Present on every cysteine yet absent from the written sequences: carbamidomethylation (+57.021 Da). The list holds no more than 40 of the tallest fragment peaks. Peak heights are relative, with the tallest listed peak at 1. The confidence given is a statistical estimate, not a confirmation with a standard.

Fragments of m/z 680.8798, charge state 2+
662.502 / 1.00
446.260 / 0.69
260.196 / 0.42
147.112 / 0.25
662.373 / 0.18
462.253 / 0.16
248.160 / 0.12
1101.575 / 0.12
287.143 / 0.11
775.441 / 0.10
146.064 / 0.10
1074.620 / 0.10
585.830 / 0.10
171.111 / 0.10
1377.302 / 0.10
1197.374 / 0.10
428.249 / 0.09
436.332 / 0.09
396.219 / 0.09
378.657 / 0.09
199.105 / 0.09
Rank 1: [Acetyl]-MLGNKLSISDLK (0.99)
Calculated monoisotopic mass: 1359.7432 Da; Precursor mass error: +1.4 ppm; Bonds covered: 6 of 11; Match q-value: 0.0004; Order not shown by the fragments: M1-L2, G3-K5, S7-I8, S9-D10
Assigned peaks: y1 (147.11), y2 (260.20), y4 (462.25), y6 (662.37), y7 (775.44), y10 (1074.62), b2 (287.14), b10 (1101.58), y11-NH3++ (585.83), a1 (146.06)

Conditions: The study asks how the CCCH zinc finger protein MD3 controls male gametocyte development in Plasmodium falciparum. Proximity labelling (BioID) of MD3 in gametocytes, followed by mass spectrometry of the biotinylated proteins, was used to map its interaction network. Recorded for this sample: organism: Plasmodium falciparum. The digesting enzyme was trypsin. MS/MS fragmentation: HCD.